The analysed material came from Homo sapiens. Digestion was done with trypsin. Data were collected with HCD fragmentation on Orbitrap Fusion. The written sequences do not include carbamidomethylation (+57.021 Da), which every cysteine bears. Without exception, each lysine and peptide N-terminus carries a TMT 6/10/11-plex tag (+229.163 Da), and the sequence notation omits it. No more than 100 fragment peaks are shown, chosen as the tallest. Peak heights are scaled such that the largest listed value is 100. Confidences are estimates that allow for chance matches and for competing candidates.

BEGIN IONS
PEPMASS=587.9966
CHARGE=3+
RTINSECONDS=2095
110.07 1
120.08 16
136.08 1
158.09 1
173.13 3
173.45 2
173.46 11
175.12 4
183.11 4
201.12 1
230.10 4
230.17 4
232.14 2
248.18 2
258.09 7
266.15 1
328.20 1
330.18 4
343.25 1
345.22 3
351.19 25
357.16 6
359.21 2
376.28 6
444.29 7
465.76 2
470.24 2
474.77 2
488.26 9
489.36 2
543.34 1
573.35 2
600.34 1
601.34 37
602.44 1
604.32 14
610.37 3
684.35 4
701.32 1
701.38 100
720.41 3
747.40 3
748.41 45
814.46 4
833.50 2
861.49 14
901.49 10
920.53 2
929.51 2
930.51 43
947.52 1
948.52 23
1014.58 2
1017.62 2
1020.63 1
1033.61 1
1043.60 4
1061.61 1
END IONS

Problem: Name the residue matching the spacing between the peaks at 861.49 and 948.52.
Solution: For a gap of 87.03, the match is serine (S), with residue mass 87.03.

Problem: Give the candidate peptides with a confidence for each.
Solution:
  EELFLSIPCVLGR, 99%

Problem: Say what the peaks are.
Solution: 175.12 y1 | 232.14 y2 | 345.22 y3 | 444.29 y4 | 604.32 y5 | 701.38 y6 | 351.19 y6²⁺ | 814.46 y7 | 901.49 y8 | 1014.58 y9 | 359.21 b1 | 488.26 b2 | 601.34 b3 | 748.41 b4 | 861.49 b5 | 948.52 b6 | 1061.61 b7 | 158.09 y1-NH3 | 328.20 y3-NH3 | 684.35 y6-NH3 | 470.24 b2-H2O | 930.51 b6-H2O | 1043.60 b7-H2O | 573.35 a3 | 720.41 a4 | 833.50 a5 | 920.53 a6 | 1033.61 a7 | 173.13 LS-CO internal | 183.11 LS-H2O internal | 201.12 LS internal | 230.10 PC-CO internal | 258.09 PC internal | 357.16 PCV internal | 120.08 imm. F | 230.17 intact tag